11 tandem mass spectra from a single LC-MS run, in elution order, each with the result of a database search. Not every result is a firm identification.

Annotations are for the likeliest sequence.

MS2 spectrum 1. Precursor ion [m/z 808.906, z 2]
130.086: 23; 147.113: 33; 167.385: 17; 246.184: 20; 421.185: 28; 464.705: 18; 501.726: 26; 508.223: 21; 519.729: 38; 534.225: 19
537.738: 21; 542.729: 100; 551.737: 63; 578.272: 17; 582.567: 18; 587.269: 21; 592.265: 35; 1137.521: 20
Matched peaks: no ion series assigned
Proposed peptide: no confident match
Precursor neutral mass: 1615.797 Da

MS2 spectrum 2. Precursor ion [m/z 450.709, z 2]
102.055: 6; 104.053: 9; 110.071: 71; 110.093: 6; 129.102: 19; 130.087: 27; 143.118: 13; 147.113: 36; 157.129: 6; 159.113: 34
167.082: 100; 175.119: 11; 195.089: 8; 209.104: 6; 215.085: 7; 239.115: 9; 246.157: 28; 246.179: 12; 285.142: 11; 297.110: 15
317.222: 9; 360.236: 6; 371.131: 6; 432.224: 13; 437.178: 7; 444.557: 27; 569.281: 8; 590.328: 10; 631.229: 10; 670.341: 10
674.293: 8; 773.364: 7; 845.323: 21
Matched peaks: no ion series assigned
Proposed peptide: unknown
Precursor neutral mass: 899.403 Da

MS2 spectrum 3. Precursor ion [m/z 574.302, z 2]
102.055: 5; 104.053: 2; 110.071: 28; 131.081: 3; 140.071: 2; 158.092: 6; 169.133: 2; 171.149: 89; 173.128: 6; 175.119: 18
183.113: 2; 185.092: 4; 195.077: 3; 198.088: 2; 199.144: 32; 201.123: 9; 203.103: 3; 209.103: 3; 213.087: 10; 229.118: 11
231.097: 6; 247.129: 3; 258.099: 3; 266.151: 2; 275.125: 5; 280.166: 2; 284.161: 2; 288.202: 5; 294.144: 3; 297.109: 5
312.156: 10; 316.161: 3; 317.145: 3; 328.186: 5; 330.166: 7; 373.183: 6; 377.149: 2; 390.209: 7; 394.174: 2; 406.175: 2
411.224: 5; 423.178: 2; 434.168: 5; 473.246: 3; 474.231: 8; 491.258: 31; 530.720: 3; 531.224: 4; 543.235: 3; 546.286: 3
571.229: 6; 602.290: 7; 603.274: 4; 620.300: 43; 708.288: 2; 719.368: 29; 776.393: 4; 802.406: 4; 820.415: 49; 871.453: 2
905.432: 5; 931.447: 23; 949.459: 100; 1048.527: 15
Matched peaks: no ion series assigned
Proposed peptide: no reliable match
Precursor neutral mass: 1146.589 Da

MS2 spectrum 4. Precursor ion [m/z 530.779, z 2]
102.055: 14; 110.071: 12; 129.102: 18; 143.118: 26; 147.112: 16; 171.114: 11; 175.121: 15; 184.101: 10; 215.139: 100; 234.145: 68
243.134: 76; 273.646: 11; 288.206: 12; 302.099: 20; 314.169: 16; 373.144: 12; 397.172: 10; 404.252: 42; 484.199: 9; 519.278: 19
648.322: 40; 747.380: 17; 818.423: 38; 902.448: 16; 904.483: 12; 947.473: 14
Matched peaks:
y1+ +K	147.112
y2+ +S	234.145
y4+ +GL	404.252
y5+ +D	519.278
y6+ +E	648.322
y7+ +V	747.380
y8+ +A	818.423
y9+ +E	947.473
b2+ +IE	243.134
b3+ +A	314.169
y1-H2O+	129.102
a2+	215.139
int(AV-CO)	143.118
int(AV)	171.114
int(EDG)	302.099
imm E	102.055
Proposed peptide: IEAVEDGLSK
Probability correct: 99%
Matched intensity: 82%; Precursor neutral mass: 1059.543 Da

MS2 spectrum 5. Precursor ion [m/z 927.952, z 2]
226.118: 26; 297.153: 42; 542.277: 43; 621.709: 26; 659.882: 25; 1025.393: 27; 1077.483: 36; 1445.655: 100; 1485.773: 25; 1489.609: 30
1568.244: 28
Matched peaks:
y12+	1077.483
y16+	1445.655
b3+ +GAP	226.118
b4+ +A	297.153
Proposed peptide: GAPAIPVGDASTGGSNSSGPR
Probability correct: 60%
Precursor neutral mass: 1853.889 Da

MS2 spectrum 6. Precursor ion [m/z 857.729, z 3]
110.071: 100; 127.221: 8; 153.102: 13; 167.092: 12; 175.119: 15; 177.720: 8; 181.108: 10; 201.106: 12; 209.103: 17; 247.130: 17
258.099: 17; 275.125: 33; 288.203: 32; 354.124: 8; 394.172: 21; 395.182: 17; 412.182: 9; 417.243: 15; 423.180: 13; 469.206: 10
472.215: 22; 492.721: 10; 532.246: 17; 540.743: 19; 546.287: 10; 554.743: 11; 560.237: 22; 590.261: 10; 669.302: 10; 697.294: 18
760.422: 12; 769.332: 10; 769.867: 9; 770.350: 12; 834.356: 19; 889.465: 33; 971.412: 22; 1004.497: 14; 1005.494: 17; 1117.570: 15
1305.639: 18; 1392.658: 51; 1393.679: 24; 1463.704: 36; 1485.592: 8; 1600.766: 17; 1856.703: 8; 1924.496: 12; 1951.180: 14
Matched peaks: no ion series assigned
Proposed peptide: no reliable match
Precursor neutral mass: 2570.165 Da

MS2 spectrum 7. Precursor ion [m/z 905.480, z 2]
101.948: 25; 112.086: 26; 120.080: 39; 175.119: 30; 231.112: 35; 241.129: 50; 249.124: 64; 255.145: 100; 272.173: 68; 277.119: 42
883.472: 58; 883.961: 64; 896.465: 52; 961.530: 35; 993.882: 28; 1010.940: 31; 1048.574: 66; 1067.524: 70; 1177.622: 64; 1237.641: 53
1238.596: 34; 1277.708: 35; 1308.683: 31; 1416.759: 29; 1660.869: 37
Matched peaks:
y1+ +R	175.119
y2+ +P	272.173
y9+	961.530
y10+ +S	1048.574
y11+ +E	1177.622
b2+ +EF	277.119
b9+	1067.524
b11+ +IG	1237.641
y2-NH3+	255.145
a2+	249.124
precursor-H2O++	896.465
imm R-NH3	112.086
imm F	120.080
Proposed peptide: EFTRVESAFIGVTTPR
Probability correct: 98%
Matched intensity: 61%; Precursor neutral mass: 1808.945 Da

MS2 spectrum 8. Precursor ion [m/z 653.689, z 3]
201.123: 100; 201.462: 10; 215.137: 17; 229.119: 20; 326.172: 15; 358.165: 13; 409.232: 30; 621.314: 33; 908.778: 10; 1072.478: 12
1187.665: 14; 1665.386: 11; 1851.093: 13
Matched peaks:
y3+ +HPR	409.232
y5+ +PD	621.314
y10+	1187.665
b2+ +DI	229.119
b3+ +E	358.165
a2+	201.123
int(PDL)	326.172
Proposed peptide: DIELTVTPDLIKPDHPR
Probability correct: 90%
Matched intensity: 75%; Precursor neutral mass: 1958.045 Da

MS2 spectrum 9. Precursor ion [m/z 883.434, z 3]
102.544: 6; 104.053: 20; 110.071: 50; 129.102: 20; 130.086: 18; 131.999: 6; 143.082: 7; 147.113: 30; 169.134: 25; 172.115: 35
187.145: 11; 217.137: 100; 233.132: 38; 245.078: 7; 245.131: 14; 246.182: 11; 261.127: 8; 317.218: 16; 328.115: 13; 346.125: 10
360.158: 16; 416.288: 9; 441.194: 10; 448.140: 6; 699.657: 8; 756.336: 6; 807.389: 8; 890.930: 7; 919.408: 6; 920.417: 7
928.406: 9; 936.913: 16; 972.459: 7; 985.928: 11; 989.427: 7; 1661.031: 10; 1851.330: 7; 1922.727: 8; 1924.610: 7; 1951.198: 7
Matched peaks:
y1+ +K	147.113
y2+ +V	246.182
y3+ +A	317.218
y4+ +V	416.288
b2+ +MI	245.131
b3+ +D	360.158
y1-H2O+	129.102
y1-NH3+	130.086
b15-NH3++	928.406
a2+	217.137
int(DE)	245.078
int(DET-H2O)	328.115
int(DET)	346.125
imm M	104.053
imm H	110.071
Proposed peptide: MIDETIEEIREM(+15.99)QTHSSSVVAVK
Probability correct: 90%
Matched intensity: 56%; Precursor neutral mass: 2647.280 Da

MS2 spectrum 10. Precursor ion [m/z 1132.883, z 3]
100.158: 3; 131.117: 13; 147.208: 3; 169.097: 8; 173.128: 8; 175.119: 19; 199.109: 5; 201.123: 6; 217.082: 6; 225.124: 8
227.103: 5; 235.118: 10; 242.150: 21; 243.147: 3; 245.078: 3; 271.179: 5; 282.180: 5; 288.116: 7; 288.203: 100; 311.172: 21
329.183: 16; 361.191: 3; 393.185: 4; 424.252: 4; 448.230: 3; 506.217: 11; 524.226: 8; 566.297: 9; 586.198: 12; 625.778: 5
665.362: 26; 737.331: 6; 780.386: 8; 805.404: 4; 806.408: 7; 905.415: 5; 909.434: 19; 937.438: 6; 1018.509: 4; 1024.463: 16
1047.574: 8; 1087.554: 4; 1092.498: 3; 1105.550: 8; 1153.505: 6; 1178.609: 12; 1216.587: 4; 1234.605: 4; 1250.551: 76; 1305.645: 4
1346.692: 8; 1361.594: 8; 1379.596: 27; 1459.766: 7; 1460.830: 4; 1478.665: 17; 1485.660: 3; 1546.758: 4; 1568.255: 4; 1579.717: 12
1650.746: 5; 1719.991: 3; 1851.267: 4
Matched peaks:
y1+ +R	175.119
y2+ +I	288.203
y4+ +YD	566.297
y5+ +V	665.362
y6+ +D	780.386
y7+ +E	909.434
y8+ +D	1024.463
y9+ +E	1153.505
y10+ +P	1250.551
y10++	625.778
y11+ +E	1379.596
y12+ +V	1478.665
y13+ +T	1579.717
y14+ +A	1650.746
b2+ +LQ	242.150
b3+ +S	329.183
b11+	1047.574
b12+ +M	1178.609
b14+ +PA	1346.692
b15+ +L	1459.766
y2-NH3+	271.179
y11-H2O+	1361.594
b2-NH3+	225.124
b3-H2O+	311.172
b4-H2O+	424.252
int(PA)	169.097
int(SI-CO)	173.128
int(EP-CO)	199.109
int(SI)	201.123
int(SE)	217.082
int(EP)	227.103
int(PH)	235.118
int(ED)	245.078
int(PAL)	282.180
int(PHAS)	393.185
int(PHASM)	524.226
int(PEDED)	586.198
Proposed peptide: LQSIGGVPHASMPALSEAATVEPEDEDVYDIR
Probability correct: 99%
Matched intensity: 81%; Precursor neutral mass: 3395.627 Da

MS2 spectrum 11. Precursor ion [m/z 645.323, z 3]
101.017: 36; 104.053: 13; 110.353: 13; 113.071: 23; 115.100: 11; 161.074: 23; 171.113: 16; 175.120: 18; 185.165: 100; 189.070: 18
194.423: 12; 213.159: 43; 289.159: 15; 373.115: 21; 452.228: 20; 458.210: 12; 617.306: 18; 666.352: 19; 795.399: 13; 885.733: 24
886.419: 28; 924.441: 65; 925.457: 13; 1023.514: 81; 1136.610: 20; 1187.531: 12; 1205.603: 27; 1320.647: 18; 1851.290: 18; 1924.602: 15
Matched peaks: no ion series assigned
Proposed peptide: unidentified
Precursor neutral mass: 1932.947 Da

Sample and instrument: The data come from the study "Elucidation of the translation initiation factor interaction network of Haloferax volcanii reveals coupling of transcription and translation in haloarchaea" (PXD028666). Source organism: Haloferax volcanii. The study maps the protein-protein interaction network of archaeal translation initiation factors and RNA polymerase subunits in Haloferax volcanii. N-terminally His6-tagged baits were overproduced in deletion or wild-type strains, affinity isolated under high salt, and co-isolated proteins identified by LC-MS/MS, with DHFR-overproducing and empty-vector strains as negative controls, in three biological replicates. Sample details: material: cytoplasmic extract, nickel affinity eluate; extract: His6-tag co-affinity isolation, tryptic digest. Proteins were proteolysed with trypsin. The measurements used LTQ Orbitrap Velos as the mass spectrometer and HCD for fragmentation.